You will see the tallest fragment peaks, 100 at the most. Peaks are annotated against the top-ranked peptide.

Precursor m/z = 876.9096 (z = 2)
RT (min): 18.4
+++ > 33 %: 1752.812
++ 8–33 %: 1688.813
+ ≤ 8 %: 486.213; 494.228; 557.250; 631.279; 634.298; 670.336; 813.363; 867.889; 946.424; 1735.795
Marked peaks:
mz,ion
494.228,y4
631.279,y5
946.424,y8
634.298,y11^2+
486.213,b5
557.250,b6
670.336,b7
867.889,precursor-H2O^2+
1752.812,precursor
Shortlist:
- AADLDAIHDTVHEM[Oxidation]AK: 0.90
PTMs: oxidation on M14
Theoretical neutral mass: 1751.8148 Da
Mass error: -5.8 ppm
Matched intensity: 91%
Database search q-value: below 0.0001
Measured neutral mass: 1751.805 Da
Residues whose order the peaks leave open: A1-D5, D9-V11, E13-K16

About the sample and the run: The protein sample was treated with trypsin for digestion.